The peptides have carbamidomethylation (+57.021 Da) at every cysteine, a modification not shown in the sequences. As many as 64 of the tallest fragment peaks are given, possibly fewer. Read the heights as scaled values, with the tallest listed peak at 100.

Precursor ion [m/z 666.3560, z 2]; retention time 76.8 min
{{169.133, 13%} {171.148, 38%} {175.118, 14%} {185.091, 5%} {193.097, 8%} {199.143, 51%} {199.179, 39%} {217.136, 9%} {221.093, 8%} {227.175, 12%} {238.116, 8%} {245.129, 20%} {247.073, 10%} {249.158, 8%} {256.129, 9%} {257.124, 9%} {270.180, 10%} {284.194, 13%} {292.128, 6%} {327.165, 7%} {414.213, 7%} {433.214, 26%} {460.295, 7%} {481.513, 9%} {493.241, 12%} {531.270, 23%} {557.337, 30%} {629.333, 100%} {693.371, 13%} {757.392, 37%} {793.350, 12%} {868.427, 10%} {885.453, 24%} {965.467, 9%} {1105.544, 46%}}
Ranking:
- LLGYQQPVSGGGR, probability 0.99
Elemental formula: C58H94N18O18 | Calculated monoisotopic mass: 1330.6993 Da | Precursor mass error: -1.4 ppm | Backbone bonds with an ion: 7 of 12 | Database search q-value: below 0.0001 | Taxon: Pseudomonas aeruginosa | Observed mass: 1330.697 Da
Identified fragments: y(7) = 629.333, y(11) = 1105.544, a(2) = 199.179, y(8) = 757.392, y(5) = 433.214, y(9) = 885.453, y(1) = 175.118, b(3) = 284.194, b(2) = 227.175, y(9)-17 = 868.427, int. QQ = 257.124, int. GY-28 = 193.097, int. GY = 221.093, int. YQ = 292.128

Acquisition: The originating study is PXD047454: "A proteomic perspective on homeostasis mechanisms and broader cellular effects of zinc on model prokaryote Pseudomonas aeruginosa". The material is from Pseudomonas aeruginosa PAO1. Sample details: material: cells; medium: M9 minimal medium; time: 16 h (mid-log phase). For digestion, trypsin was used. Instrument for these spectra: Q Exactive.